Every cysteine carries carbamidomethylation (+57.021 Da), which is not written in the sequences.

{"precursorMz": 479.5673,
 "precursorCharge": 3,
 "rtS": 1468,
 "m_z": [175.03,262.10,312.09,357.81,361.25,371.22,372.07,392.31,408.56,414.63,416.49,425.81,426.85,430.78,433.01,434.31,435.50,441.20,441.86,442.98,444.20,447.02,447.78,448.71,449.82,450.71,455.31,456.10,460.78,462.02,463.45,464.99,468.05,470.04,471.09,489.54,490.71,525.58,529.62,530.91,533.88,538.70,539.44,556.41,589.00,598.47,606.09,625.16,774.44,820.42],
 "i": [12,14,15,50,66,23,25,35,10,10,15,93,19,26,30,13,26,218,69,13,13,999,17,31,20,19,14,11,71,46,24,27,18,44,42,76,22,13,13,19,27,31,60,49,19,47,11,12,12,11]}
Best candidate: KLEGQS(+79.97)PQQVSR (99%)
Mods: phosphorylation on S6 | Calculated mass: 1435.6821 Da | Error: -1.4 ppm | Intensity explained: 63% | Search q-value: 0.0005 | Species: Mus musculus | Measured neutral mass: 1435.680 Da | Residues whose order the peaks leave open: K1-L2, G4-Q5, P7-Q9, V10-R12
Peak assignments: {"p-H3PO4 3+": 447.02, "y(7) 2+": 441.20, "b(8)-H3PO4 2+": 425.81, "y(3)": 361.25, "y(6) 2+": 357.81, "b(5)": 556.41, "y(10) 2+": 598.47, "y(7)-H3PO4 2+": 392.31, "b(9) 2+": 538.70, "y(9) 2+": 533.88, "b(3)": 371.22}

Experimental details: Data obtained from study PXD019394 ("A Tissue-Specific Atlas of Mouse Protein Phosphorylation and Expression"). The sample was taken from Mus musculus. Sample details: run type: fraction series; material: testis; extract: phosphopeptides, SCX-IMAC enrichment; fraction: 10. Proteins were subjected to digestion with trypsin. The mass spectrometer used was LTQ Orbitrap, with CID as the fragmentation method. Fragment tolerance: 0.5 m/z.